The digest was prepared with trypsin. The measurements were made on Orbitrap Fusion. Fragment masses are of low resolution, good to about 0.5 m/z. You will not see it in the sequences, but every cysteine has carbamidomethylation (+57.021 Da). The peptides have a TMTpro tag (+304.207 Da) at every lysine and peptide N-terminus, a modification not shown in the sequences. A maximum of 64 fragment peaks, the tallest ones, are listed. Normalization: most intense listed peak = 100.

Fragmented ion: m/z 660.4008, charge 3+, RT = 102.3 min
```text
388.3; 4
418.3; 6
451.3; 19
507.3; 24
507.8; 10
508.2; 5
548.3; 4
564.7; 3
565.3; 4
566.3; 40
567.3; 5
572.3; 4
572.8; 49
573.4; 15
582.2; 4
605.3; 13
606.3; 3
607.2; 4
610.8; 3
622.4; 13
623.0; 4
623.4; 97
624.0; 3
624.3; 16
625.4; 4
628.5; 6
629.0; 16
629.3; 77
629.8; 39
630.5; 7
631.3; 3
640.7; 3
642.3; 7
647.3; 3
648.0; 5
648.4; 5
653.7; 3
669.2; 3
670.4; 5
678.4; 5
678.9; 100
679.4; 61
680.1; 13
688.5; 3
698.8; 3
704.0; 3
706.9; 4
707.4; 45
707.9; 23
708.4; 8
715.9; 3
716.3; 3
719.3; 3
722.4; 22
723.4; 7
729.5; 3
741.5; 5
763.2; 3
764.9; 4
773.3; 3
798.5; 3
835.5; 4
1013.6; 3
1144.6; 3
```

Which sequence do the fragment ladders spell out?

The 3+ precursor at m/z 660.4008 corresponds to a neutral mass of 1978.181 Da.

y series from the C-terminal end, starting value H2O + H+ (19.018):
y1 451.3: +432.3 = K(+304.21)
y2 566.3: +115.0 = D
y3 623.4: +57.1 = G
y4 722.4: +99.0 = V
y5 835.5: +113.1 = L/I
Subtract the last y ion from the whole peptide (MH+): 1143.7 = a gap (residues unknown)

Here is the b series, read from the N-terminus and starting from a proton (1.007):
b1 418.3: +417.3 = L/I with the terminal +304.21
b3 628.5: +210.2 = a gap consistent with L/I + P
b4 741.5: +113.0 = L/I
b 1013.6: +272.1 = a gap (residues unknown)
b 1144.6: +131.0 = M

Result: L{210.2}L{272.1}MLVGDK, incomplete where a mass is shown. Mass does not tell L from I, so L stands for either.

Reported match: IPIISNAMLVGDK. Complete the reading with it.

PI accounts for the 210.2 gap (calc. 210.137).
SNA accounts for the 272.1 gap (calc. 272.112).
Its calculated mass is 1978.178 Da, and the precursor gives 1978.181.

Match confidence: almost certain, 99%
Peak assignments:
ion	m/z
y1	451.3
y2	566.3
y3	623.4
y4	722.4
y5	835.5
b1	418.3
b3	628.5
b4	741.5
b7	1013.6
b7^2	507.3
b8	1144.6
b8^2	572.8
b9^2	629.3
b10^2	678.9
b11^2	707.4
b12^2	764.9
y3-H2O	605.3